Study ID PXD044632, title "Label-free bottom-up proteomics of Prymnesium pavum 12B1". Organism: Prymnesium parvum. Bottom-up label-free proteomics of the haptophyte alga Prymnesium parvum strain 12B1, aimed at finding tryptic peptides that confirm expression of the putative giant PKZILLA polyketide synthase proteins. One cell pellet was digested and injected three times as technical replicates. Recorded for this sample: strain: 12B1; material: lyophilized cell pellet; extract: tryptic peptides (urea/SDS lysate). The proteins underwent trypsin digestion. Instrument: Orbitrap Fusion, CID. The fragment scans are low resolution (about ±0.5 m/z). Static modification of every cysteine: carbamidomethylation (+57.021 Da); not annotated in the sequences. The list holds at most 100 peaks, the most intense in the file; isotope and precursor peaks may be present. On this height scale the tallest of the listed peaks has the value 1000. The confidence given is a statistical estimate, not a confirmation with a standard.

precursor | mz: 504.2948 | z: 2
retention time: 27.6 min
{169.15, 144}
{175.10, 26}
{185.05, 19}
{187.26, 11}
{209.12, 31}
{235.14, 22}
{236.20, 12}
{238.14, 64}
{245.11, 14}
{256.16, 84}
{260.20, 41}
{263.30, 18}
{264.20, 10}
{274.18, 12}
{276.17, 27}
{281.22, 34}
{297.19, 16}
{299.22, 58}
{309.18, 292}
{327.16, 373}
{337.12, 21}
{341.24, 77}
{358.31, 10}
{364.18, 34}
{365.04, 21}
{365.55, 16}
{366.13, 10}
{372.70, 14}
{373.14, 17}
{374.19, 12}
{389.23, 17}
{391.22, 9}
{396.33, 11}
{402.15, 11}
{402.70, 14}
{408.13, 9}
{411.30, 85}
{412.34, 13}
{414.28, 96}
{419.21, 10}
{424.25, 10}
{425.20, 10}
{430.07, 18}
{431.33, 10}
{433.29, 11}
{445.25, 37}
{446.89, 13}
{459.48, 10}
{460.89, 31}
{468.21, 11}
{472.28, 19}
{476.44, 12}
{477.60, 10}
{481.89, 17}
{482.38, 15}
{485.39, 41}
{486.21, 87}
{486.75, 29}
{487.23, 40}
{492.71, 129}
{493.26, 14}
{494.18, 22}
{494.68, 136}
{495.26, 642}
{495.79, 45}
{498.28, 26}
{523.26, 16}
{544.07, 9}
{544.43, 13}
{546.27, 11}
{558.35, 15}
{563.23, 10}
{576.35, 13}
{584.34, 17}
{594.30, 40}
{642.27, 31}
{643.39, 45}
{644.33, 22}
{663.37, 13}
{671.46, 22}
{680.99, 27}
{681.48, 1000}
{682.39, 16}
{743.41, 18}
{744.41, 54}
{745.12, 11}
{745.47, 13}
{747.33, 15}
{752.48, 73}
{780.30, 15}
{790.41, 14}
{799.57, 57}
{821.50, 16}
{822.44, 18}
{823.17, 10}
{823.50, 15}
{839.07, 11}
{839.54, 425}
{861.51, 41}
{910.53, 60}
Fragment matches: y7 681.48, parent-H2O++ 495.26, y9 839.54, b4 327.16, b4-H2O 309.18, b2 169.15, y4 414.28, y9-H2O++ 411.30, b3 256.16, y7++ 341.24, y8 752.48, b3-H2O 238.14, y10 910.53, y5 485.39, b10 861.51, b7 594.30, y7 isotope 682.39
Peptide call: PASAPVAPVAK
Confidence: secure
Modified residues: none; Chemical formula: C46H78N12O13; Theoretical neutral mass: 1006.5811 Da; Share of listed intensity explained: 65%; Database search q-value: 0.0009; Neutral mass: 1006.575 Da; Stretches of unproven order: P5-V6, P8-A10